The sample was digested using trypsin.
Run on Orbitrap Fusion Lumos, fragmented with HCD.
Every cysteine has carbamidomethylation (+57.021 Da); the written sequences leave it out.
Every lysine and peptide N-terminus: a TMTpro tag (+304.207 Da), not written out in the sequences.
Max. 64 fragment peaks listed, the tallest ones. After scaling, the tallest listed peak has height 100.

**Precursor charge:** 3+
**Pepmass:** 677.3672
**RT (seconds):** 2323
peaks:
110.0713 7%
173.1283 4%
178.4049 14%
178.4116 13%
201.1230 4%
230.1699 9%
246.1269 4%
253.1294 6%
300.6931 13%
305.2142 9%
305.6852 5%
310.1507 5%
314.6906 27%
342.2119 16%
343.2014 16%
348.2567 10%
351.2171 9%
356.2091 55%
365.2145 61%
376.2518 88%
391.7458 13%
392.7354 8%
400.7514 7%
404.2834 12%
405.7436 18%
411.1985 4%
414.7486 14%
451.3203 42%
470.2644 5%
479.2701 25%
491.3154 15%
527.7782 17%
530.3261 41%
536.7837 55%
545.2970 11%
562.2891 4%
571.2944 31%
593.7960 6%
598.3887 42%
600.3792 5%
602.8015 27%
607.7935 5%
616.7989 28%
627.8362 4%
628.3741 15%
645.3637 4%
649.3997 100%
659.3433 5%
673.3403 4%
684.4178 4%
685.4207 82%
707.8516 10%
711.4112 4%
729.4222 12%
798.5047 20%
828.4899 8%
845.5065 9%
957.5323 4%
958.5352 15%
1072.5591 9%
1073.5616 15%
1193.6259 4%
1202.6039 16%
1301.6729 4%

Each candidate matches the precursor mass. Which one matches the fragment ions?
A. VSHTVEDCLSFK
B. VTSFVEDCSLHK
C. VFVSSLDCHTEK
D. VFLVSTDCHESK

A, i.e. VSHTVEDCLSFK. Counting the matched b and y ions gives 22 for A, 2 for B, 2 for C and 2 for D.

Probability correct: 0.99
Labelled peaks:
110.07,imm H
173.13,TV-CO internal
201.12,TV internal
305.21,tag ion
305.69,b3-H2O^2+
314.69,b3^2+
356.21,b4-H2O^2+
365.21,b4^2+
404.28,b1
405.74,b5-H2O^2+
414.75,b5^2+
451.32,y1
470.26,b6-H2O^2+
479.27,b6^2+
491.32,b2
527.78,b7-H2O^2+
536.78,b7^2+
598.39,y2
600.38,a3
607.79,b8-H2O^2+
616.80,b8^2+
628.37,b3
673.34,b9^2+
685.42,y3
707.85,b10-H2O^2+
711.41,b4-H2O
729.42,b4
798.50,y4
828.49,b5
957.53,b6
958.54,y5
1072.56,b7
1073.56,y6
1202.60,y7
1301.67,y8